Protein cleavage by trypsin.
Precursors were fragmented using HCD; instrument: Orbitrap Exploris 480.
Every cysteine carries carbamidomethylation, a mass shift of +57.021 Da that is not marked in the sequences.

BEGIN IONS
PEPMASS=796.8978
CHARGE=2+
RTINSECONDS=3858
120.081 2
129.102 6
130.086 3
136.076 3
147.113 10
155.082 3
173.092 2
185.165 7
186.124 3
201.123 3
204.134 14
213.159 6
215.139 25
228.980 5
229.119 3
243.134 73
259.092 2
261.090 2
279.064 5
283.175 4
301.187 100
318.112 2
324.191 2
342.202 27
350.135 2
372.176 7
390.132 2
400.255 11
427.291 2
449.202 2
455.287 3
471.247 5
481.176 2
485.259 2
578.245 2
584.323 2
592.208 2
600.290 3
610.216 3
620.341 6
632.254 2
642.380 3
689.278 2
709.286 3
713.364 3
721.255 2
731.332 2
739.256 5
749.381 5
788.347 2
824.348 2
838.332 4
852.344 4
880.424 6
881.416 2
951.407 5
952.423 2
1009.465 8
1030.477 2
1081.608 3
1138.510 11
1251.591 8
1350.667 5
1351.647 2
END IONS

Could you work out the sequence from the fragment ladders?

The precursor appears at m/z 796.8978 with charge 2+; its neutral mass is 1591.781 Da.

y ladder, read from the C-terminal end, beginning with water plus a proton (19.018):
y1 147.113: +128.095 = K
y2 204.134: +57.021 = G
y3 301.187: +97.053 = P
y4 400.255: +99.068 = V
y6 620.341: +220.086 = a gap (could be G + Y, in either order)
y7 749.381: +129.040 = E
y8 880.424: +131.043 = M
y9 1009.465: +129.041 = E
y10 1138.510: +129.045 = E
y11 1251.591: +113.081 = L/I
y12 1350.667: +99.076 = V
What is left from the last y ion to MH+: 242.12 = a gap (could be E + L/I, or K + N, or N + Q, in either order)

In the b series, reading runs from the N-terminus and begins at a proton (1.007):
b2 243.134: +242.127 = a gap (could be E + L/I, or K + N, in either order)
b3 342.202: +99.068 = V
b4 455.287: +113.085 = L/I
b5 584.323: +129.036 = E
b? 1030.477: +446.154 = unidentified residues

From b 1030.477, y 620.341 and the neutral mass: 57.02 = G
From b 1030.477, y 400.255 and the neutral mass: 163.06 = Y

Together the steps give [gap 242.127]VLEEMEGYVPGK, with each open stretch written as its mass. Mass does not tell L from I, so L stands for either.

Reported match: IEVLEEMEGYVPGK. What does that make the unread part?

The gap of 242.127 is IE, calculated 242.127.
The peptide's calculated mass is 1591.780 Da.

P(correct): 0.99
Peak annotations:
301.19 → y3
243.13 → b2
342.20 → b3
215.14 → a2
204.13 → y2
1138.51 → y10
400.26 → y4
147.11 → y1
1251.59 → y11
1009.47 → y9
185.17 → int VL-CO
372.18 → int LEE
620.34 → y6
880.42 → y8
129.10 → y1-H2O
213.16 → int VL
749.38 → y7
471.25 → int EVLE
1350.67 → y12
283.18 → y3-H2O
229.12 → int EV
155.08 → int PG
455.29 → b4
130.09 → y1-NH3
186.12 → y2-H2O
136.08 → imm Y
201.12 → int EV-CO
350.14 → int EGY
390.13 → int EEM
481.18 → int MEGY
259.09 → int EE
318.11 → int MEG
584.32 → b5
427.29 → a4
449.20 → int EGYV
1030.48 → b9
324.19 → b3-H2O
261.09 → int EM